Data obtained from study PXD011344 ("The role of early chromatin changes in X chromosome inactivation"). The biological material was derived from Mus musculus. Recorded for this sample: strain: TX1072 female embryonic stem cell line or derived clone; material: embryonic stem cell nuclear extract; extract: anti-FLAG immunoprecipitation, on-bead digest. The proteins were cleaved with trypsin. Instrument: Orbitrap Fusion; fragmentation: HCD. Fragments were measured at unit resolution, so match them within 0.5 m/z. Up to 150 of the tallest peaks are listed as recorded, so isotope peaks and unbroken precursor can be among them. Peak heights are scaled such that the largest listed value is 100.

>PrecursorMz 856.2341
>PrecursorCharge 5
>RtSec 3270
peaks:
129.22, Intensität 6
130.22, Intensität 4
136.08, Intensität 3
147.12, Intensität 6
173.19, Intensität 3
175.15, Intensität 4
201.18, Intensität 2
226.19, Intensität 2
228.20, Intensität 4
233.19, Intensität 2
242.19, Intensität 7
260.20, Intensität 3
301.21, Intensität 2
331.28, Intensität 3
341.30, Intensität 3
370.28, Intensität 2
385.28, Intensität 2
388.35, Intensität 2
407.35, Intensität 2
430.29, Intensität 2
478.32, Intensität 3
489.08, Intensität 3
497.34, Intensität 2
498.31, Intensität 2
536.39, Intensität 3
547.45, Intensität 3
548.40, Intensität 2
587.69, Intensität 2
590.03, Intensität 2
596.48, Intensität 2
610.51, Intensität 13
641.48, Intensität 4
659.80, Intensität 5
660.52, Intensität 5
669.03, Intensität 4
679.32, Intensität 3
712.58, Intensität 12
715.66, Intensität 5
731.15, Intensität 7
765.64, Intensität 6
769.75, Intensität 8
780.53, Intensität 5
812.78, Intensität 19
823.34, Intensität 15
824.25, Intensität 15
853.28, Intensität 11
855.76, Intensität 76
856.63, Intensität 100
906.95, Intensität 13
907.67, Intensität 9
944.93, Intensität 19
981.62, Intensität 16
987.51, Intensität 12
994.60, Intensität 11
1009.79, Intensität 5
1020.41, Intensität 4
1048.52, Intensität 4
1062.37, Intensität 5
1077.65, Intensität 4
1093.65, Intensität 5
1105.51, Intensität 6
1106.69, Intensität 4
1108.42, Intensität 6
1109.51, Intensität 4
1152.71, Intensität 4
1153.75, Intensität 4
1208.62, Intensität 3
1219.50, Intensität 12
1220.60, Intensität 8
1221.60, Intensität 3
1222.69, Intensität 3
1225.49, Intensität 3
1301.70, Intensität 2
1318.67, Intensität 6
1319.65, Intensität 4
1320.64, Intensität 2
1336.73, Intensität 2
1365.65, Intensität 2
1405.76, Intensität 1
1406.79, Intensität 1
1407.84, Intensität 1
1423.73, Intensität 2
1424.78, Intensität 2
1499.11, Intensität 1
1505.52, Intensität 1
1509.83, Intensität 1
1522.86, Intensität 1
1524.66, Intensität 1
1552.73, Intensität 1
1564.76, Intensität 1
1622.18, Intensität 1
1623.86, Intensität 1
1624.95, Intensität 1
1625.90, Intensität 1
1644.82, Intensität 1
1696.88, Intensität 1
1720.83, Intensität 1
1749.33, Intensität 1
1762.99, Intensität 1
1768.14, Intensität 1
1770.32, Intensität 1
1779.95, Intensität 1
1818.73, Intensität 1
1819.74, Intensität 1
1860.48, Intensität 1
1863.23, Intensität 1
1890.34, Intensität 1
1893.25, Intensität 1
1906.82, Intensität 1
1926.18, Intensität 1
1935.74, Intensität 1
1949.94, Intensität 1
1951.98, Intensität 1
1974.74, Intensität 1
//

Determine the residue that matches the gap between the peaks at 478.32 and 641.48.
Gap of 163.16 observed, consistent with residue mass 163.06 for tyrosine (Y).

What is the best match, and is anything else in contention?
{"IQVHYYEDGNVQLVSHKDVQDSVTVSNEVQTTKEFIK": "99%"}

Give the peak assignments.
147.12: y1, 260.20: y2, 407.35: y3, 536.39: y4, 765.64: y6, 994.60: y8, 1093.65: y9, 547.45: y9^2, 1222.69: y10, 1336.73: y11, 669.03: y11^2, 1423.73: y12, 712.58: y12^2, 1522.86: y13, 1623.86: y14, 812.78: y14^2, 906.95: y24^3, 944.93: y25^3, 987.51: y26^3, 242.19: b2, 341.30: b3, 478.32: b4, 641.48: b5, 1048.52: b8, 1105.51: b9, 1219.50: b10, 610.51: b10^2, 1318.67: b11, 659.80: b11^2, 780.53: b13^2, 1062.37: b28^3, 129.22: y1-H2O, 1405.76: y12-H2O, 1406.79: y12-NH3, 136.08: imm(Y), 1106.69: b9 iso1, 1220.60: b10 iso1, 1319.65: b11 iso1, 1407.84: y12-NH3 iso1, 1424.78: y12 iso1, 1624.95: y14 iso1

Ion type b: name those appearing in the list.
b2, b3, b4, b5, b8, b9, b10, b11, b13 and b28.

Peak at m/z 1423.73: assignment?
m/z 1423.73 is labelled y12, which refers to the last 12 residues (SNEVQTTKEFIK), charge 1+.